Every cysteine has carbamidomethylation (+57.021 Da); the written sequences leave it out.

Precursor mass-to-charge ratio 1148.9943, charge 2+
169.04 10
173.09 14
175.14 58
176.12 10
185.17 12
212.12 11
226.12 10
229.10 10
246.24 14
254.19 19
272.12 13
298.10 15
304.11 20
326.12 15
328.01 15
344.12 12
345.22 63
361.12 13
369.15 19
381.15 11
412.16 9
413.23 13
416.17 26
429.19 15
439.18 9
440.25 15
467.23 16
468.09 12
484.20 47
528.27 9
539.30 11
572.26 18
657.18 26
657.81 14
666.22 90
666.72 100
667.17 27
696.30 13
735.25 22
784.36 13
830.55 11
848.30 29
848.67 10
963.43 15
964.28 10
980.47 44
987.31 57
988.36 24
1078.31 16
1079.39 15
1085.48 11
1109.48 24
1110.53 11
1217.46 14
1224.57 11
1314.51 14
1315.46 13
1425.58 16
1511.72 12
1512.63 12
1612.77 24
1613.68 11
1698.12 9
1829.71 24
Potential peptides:
1. [Carbamyl]-EMGYTEPDPRDDLSGMDVAR (confidence 0.90)
Modifications: carbamylation on the N-terminus | Formula: C93H145N27O37S2 | Precursor error: +0.2 ppm | Explained intensity: 32% | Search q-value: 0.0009 | Protein match: Bifunctional aspartokinase/homoserine dehydrogenase 1 (thrA, P00561) | Organism: Escherichia coli | Precursor neutral mass: 2295.974 Da | Order taken from the database: Y4-D8, P9-R10, S14-D17
Identified fragments: y1+ (175.14), y2+ (246.24), y3+ (345.22), y7+ (735.25), y8+ (848.30), y9+ (963.43), y10+ (1078.31), y12++ (666.72), b1+ (173.09), b2+ (304.11), b3+ (361.12), y2-NH3+ (229.10), y11-NH3+ (1217.46), y12-NH3+ (1314.51), y9+ M+1 (964.28), y12-NH3+ M+1 (1315.46)

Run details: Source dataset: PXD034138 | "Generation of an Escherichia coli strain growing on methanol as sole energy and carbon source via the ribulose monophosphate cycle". The sample was taken from Escherichia coli. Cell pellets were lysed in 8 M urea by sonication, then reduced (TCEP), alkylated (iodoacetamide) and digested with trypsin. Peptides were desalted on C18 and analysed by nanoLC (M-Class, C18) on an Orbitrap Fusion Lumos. The proteins underwent trypsin digestion. Note that the instrument was Orbitrap Fusion Lumos. The fragment scans are low resolution (about ±0.5 m/z).